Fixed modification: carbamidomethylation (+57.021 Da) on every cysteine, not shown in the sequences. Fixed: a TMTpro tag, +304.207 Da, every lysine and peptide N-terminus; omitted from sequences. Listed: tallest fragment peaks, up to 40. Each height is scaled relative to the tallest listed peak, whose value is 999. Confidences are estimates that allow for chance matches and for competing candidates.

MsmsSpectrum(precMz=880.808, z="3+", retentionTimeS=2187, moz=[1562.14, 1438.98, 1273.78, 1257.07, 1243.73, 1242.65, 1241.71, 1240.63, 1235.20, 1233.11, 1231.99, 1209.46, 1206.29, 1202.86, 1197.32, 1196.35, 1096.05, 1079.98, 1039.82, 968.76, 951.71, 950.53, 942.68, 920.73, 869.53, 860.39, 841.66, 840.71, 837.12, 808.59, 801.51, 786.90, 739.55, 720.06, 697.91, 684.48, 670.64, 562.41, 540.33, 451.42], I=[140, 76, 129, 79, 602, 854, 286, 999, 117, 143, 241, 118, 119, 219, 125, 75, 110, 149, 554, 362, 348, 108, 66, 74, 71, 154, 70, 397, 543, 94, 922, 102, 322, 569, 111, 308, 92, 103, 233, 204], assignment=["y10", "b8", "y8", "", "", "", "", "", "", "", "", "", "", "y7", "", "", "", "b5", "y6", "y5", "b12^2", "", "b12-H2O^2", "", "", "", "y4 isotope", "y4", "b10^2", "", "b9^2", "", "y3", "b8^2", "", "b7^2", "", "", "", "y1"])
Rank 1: AGKVDCQAYAQTCQK
How sure: confident
Mods: only the fixed ones
Chemical formula: C94[13C]21H189N25[15N]6O34S2
Theoretical neutral mass: 2639.3981 Da
Cleavages seen: 8 of 14
Protein: DnaJ homolog subfamily C member 10 (DNAJC10, Q8IXB1)
Residues: 723-737
Neutral mass: 2639.402 Da
Residues whose order the peaks leave open: A1-D5, C6-Q7, C13-Q14

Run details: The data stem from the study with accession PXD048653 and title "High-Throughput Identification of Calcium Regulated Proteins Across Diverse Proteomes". The sample material stems from Homo sapiens. The sample: strain: HEK293T; material: cell lysate, soluble fraction after heating; treatment: thermal gradient 42-62 °C (PISA). The digestion used trypsin. Instrument = Orbitrap Eclipse; fragmentation = CID. Fragments were measured at unit resolution, so match them within 0.5 m/z.